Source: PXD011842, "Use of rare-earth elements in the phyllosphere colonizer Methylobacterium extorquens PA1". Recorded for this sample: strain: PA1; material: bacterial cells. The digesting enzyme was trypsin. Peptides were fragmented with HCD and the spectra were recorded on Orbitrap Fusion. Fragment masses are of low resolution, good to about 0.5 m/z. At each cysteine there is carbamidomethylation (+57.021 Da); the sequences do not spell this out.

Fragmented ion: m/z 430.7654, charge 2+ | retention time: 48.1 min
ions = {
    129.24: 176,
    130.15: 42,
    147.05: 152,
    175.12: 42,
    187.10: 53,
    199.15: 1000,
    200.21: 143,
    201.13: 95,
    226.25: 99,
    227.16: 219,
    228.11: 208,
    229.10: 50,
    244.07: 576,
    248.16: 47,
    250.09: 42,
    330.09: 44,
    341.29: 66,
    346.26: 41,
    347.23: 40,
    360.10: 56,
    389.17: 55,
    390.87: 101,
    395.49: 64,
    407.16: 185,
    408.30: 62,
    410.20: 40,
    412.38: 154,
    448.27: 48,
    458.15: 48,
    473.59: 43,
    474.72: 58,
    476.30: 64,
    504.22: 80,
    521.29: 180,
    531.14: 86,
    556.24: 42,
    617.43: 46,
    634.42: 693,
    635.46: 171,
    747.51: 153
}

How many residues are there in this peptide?
A total of 7 residues.

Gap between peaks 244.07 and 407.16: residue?
The residue matching the gap of 163.09 is tyrosine (Y), residue mass 163.06.

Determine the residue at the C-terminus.
Lysine, K.

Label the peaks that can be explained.
- y1 +K, 147.05
- y2 +P, 244.07
- y3 +Y, 407.16
- y4 +N, 521.29
- y5 +I, 634.42
- y6 +L, 747.51
- b2 +LL, 227.16
- y2-18, 226.25
- y3-18, 389.17
- y4-17, 504.22
- a2, 199.15
- y3+i, 408.30
- y5+i, 635.46

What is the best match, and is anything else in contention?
{"LLINYPK": "very strong, 99%"}

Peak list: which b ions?
b2.

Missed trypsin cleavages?
No site was missed.

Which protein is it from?
Protein translocase subunit SecY (secY, A0A1S1P9L0), residues 244 to 250.

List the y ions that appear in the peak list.
y1, y2, y3, y4, y5 and y6.